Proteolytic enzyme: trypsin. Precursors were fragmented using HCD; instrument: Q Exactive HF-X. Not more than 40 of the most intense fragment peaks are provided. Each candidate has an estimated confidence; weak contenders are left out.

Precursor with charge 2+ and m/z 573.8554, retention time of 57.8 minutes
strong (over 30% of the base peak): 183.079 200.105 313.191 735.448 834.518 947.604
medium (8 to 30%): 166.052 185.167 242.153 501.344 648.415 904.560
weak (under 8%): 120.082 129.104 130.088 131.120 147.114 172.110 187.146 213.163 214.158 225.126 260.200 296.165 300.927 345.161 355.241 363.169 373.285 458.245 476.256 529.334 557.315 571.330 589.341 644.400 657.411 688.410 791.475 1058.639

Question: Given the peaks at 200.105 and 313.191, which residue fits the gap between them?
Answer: The gap comes to 113.086. The residue that fits is leucine or isoleucine (L/I), residue mass 113.084.

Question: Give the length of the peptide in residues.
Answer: Length: 11 residues.

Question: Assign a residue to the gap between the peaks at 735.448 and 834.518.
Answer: The match is valine (V): gap 99.070, residue mass 99.068.

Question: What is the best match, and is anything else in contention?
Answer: AQLVSFGALLK [0.99]

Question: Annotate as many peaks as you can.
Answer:
120.08 imm(F)
129.10 y1-H2O
130.09 y1-NH3
147.11 y1
172.11 a2
183.08 b2-NH3
185.17 internal LV-CO
200.11 b2
213.16 internal LV
214.16 internal QL-CO
242.15 internal QL
260.20 y2
296.17 b3-NH3
313.19 b3
363.17 internal SFGA
373.29 y3
501.34 y5
529.33 y10-H2O(2+)
648.42 y6
735.45 y7
834.52 y8
947.60 y9
1058.64 y10-NH3

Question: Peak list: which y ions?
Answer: y1, y2, y3, y5, y6, y7, y8 and y9.

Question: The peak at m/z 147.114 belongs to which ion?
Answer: m/z 147.114 = y1; the last residue (K), charge 1+.

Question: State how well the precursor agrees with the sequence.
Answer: From the calculated m/z, 573.8477, an error of +13.4 ppm follows.

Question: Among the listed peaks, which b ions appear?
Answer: b2 and b3.